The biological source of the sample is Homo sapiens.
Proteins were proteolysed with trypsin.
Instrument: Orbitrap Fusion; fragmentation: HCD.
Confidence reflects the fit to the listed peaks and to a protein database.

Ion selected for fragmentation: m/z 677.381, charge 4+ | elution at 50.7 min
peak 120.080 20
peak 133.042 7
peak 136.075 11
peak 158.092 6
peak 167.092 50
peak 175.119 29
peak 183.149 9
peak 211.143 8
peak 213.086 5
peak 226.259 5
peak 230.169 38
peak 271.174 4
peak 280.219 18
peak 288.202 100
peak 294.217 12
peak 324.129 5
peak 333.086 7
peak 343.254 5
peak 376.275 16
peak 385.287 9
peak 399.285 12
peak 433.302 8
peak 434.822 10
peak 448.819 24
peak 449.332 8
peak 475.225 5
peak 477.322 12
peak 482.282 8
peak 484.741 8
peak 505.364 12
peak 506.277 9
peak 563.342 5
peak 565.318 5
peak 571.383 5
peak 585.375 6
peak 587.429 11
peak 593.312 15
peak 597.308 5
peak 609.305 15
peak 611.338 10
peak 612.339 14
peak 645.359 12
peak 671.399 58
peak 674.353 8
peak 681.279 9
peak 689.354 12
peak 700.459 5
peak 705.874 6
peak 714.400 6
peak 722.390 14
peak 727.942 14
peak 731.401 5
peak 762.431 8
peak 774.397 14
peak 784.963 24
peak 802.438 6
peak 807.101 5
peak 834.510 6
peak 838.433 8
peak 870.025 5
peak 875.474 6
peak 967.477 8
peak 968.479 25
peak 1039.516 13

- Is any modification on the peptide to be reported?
  Yes; a TMT 6/10/11-plex tag on the N-terminus, a TMT 6/10/11-plex tag on K1, carbamidomethylation on C6 and carbamidomethylation on H13.

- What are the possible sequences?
  [TMT6plex]-K[TMT6plex]PLVLC[Carbamidomethyl]GDLNVAH[Carbamidomethyl]EEIDLR
Match probability: 90%

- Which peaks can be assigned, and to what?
  y1 (175.119), y2 (288.202), y5 (645.359), y6 (774.397), y7 (968.479), y7 2+ (484.741), y8 (1039.516), b1 (587.429), b1 2+ (294.217), b3 2+ (399.285), b4 2+ (448.819), b5 2+ (505.364), b6 2+ (585.375), b8 2+ (671.399), b9 2+ (727.942), b10 2+ (784.963), b12 2+ (870.025), b17 3+ (807.101), y1-NH3 (158.092), y2-NH3 (271.174), y11-H2O 2+ (674.353), int PL-CO (183.149), int PL (211.143), int H[Carbamidomethyl]E (324.129), int C[Carbamidomethyl]GD (333.086), immonium C(cam) (133.042), tag ion (230.169)

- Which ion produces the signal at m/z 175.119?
  m/z 175.119 is due to y1, that is, the last residue (R), charge 1+.

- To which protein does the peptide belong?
  DNA repair nuclease/redox regulator APEX1 (APEX1, P27695), residues 203 to 221.